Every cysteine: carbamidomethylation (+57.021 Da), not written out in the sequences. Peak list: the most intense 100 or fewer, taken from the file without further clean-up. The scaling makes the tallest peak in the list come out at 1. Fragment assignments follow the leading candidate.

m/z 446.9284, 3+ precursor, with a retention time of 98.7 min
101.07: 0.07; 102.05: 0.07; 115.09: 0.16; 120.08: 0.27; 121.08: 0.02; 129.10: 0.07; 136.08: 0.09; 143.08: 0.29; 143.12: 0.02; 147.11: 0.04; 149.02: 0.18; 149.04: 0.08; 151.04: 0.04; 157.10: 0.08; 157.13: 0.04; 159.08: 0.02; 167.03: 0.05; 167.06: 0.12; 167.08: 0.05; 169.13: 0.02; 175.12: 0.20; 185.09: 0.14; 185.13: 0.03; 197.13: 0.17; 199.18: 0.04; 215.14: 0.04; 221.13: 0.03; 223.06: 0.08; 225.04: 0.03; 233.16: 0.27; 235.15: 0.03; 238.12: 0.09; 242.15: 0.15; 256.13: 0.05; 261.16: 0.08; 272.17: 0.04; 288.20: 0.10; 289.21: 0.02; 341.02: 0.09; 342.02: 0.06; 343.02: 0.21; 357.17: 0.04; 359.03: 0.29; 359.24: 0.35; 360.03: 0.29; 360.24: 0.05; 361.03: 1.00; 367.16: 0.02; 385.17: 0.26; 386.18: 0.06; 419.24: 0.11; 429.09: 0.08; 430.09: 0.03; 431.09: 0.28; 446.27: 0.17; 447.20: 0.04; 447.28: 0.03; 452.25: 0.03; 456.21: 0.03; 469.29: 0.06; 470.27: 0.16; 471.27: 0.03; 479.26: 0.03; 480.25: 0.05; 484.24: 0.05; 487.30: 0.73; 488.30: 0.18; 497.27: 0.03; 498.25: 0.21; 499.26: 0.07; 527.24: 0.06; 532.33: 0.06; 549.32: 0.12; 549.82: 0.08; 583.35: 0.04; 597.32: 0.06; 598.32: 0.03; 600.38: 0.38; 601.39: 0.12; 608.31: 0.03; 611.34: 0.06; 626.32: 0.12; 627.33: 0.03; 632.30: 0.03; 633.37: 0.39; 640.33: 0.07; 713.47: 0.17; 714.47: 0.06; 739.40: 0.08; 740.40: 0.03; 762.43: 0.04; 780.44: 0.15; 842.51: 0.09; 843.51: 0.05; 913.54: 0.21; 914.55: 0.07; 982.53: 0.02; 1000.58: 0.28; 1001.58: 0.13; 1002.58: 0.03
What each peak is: 101.07 is immonium Q | 102.05 is immonium E | 115.09 is a2 | 143.08 is b2 | 175.12 is y1 | 238.12 is int(PSA-H2O) | 242.15 is b3 | 256.13 is int(PSA) | 288.20 is y2 | 289.21 is y2 isotope | 359.24 is y3 | 360.24 is y3 isotope | 385.17 is int(PSAE) | 386.18 is int(PSAE) isotope | 469.29 is y4-H2O | 470.27 is y4-NH3 | 471.27 is y4-NH3 isotope | 479.26 is b6-H2O | 487.30 is y4 | 488.30 is y4 isotope | 497.27 is b6 | 498.25 is int(PSAEL) | 499.26 is int(PSAEL) isotope | 549.32 is y10 2+ | 549.82 is y10 2+ isotope | 583.35 is y5-NH3 | 598.32 is a7 | 600.38 is y5 | 601.39 is y5 isotope | 608.31 is b7-H2O | 611.34 is int(PSAELL) | 626.32 is b7 | 713.47 is y6 | 714.47 is y6 isotope | 739.40 is b8 | 740.40 is b8 isotope | 842.51 is y7 | 843.51 is y7 isotope | 913.54 is y8 | 914.55 is y8 isotope | 1000.58 is y9 | 1001.58 is y9 isotope | 1002.58 is y9 2nd isotope
Interpretation: AAVPSAELLQAIR
Confidence in the match: very high
Modified residues: none
Elemental formula: C59H103N17O18
Backbone bonds with an ion: 11 of 12
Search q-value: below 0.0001
Precursor neutral mass: 1337.763 Da
Residues whose order the peaks leave open: none
Probably mixed in: IFTLFPR [z=2] - 261.16 is b2 | 272.17 is y2 | 419.24 is y3 | 532.33 is y4 | 633.37 is y5 | 780.44 is y6

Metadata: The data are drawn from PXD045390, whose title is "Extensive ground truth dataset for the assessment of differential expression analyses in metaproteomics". Digestion was done with trypsin. MS/MS on Orbitrap Exploris 480, fragmentation by HCD.